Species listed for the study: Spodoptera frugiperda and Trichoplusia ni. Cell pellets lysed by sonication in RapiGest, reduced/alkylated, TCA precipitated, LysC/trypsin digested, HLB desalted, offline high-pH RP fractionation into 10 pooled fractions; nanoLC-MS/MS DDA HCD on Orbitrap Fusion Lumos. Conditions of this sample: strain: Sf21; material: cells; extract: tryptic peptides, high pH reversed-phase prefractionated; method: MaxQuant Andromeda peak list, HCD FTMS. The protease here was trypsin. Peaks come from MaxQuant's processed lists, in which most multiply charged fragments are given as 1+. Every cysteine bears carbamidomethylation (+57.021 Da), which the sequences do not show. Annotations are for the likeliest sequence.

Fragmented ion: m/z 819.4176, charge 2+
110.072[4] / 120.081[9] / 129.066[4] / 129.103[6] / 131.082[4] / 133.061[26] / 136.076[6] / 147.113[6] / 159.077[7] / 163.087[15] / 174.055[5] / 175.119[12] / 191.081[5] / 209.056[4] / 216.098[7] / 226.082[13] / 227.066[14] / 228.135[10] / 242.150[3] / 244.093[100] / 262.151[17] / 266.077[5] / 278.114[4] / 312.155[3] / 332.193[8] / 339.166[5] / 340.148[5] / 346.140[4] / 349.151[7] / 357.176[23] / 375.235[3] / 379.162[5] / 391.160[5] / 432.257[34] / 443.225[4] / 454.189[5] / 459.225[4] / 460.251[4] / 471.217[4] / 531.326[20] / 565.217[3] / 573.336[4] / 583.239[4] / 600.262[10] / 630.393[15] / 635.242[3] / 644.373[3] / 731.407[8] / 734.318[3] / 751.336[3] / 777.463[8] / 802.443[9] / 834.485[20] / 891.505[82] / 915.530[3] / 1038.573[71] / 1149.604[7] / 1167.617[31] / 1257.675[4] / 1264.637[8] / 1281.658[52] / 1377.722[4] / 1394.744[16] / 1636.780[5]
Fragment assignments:
175.119  y1
262.151  y2
375.235  y3
432.257  y4
531.326  y5
630.393  y6
777.463  y7
834.485  y8
891.505  y9
1038.573  y10
1167.617  y11
1281.658  y12
1394.744  y13
244.093  b2
357.176  b3
471.217  b4
600.262  b5
1149.604  y11-H2O
1264.637  y12-NH3
1377.722  y13-NH3
226.082  b2-H2O
227.066  b2-NH3
339.166  b3-H2O
340.148  b3-NH3
454.189  b4-NH3
583.239  b5-NH3
216.098  a2
443.225  a4
228.135  int. LN
242.150  int. QL
391.160  int. NEF
120.081  imm F
Candidate: DQLNEFGGFVVGLSR 0.99
Modified residues: none | Formula: C73H112N20O23 | Precursor error: -0.2 ppm | Explained intensity: 77% | Bond coverage: 13 of 14 | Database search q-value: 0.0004 | Measured neutral mass: 1636.821 Da | Order taken from the database: D1-Q2